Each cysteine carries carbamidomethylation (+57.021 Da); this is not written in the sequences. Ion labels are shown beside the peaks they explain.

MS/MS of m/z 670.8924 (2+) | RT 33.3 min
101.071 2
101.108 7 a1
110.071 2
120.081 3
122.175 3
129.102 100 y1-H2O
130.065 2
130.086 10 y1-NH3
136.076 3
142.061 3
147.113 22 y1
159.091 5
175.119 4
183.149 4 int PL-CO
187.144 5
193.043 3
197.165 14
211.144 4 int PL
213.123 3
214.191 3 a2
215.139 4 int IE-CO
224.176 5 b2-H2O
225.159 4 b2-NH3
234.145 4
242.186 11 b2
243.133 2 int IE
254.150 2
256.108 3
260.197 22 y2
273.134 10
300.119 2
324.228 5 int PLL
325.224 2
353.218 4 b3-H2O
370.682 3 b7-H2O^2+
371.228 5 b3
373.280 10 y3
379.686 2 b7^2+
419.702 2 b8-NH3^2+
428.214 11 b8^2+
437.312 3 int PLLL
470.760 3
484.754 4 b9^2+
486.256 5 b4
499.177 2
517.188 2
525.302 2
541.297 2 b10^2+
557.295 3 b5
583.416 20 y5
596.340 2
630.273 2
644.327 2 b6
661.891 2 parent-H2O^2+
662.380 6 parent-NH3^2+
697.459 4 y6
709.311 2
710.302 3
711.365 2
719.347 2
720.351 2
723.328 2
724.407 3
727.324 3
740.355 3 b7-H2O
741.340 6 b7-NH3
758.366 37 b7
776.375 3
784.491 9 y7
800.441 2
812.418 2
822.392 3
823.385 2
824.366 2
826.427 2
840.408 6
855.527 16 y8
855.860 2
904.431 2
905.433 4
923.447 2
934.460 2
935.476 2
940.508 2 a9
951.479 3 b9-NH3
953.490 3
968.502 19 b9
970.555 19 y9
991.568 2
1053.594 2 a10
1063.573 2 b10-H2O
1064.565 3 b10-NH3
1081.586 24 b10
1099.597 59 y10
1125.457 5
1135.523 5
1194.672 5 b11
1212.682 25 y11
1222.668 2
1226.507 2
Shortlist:
* KIEDASNPLLLK	99%
Modified residues: none
Calculated mass: 1339.7711 Da
Precursor mass error: -0.6 ppm
Cleavages seen: 11 of 11
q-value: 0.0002
Organism: Homo sapiens
Neutral mass: 1339.770 Da
Residues whose order the peaks leave open: none

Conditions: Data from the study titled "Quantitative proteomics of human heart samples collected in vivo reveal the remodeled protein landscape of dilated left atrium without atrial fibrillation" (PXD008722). Species: Homo sapiens. Sample details: material: right atrium biopsy; clinical group: mitral valve regurgitation; fraction: 1. Protease: trypsin. The mass spectrometer used was Q Exactive, with HCD as the fragmentation method.